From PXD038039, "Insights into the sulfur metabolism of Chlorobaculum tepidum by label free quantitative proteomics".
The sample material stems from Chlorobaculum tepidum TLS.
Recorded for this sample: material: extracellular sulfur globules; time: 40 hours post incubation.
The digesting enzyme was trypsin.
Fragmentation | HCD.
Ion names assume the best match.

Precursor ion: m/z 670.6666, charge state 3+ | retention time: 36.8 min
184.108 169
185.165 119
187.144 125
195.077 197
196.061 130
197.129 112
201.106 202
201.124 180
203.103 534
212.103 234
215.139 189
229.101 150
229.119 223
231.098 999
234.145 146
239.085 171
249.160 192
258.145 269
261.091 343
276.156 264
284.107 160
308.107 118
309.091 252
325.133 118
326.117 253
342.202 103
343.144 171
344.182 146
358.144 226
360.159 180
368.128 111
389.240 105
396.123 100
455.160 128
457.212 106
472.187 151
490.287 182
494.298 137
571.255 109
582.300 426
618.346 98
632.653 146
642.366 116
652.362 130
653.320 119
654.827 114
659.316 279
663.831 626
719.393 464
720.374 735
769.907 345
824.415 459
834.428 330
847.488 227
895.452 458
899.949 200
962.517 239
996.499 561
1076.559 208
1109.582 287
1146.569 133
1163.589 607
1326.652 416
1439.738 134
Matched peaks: 184.108 a2; 187.144 int TL-CO; 195.077 b2-NH3; 197.129 int TL-H2O; 201.106 int PM-CO; 201.124 int EV-CO; 212.103 b2; 215.139 int TL; 229.101 int PM; 229.119 int EV; 258.145 y2-H2O; 261.091 int ME; 276.156 y2; 325.133 b3-H2O; 326.117 b3-NH3; 342.202 int EVL; 343.144 b3; 344.182 int TLE; 358.144 int PME; 360.159 int MEV; 389.240 y3; 455.160 b4-NH3; 457.212 int PMEV; 472.187 b4; 490.287 y4; 571.255 b5; 582.300 y10++; 618.346 y5; 632.653 y16+++; 654.827 y11-H2O++; 663.831 y11++; 719.393 y6; 720.374 y12++; 769.907 y13++; 834.428 y14++; 847.488 y7; 899.949 y15++; 962.517 y8; 1076.559 y9; 1146.569 y10-NH3; 1163.589 y10; 1326.652 y11; 1439.738 y12
ID: NPMEVLYSNDKTQTLEK [firm]
Calculated mass: 2008.9776 Da
Precursor mass error: +0.2 ppm
Explained intensity: 64%
Observed mass: 2008.978 Da
Order taken from the database: E16-K17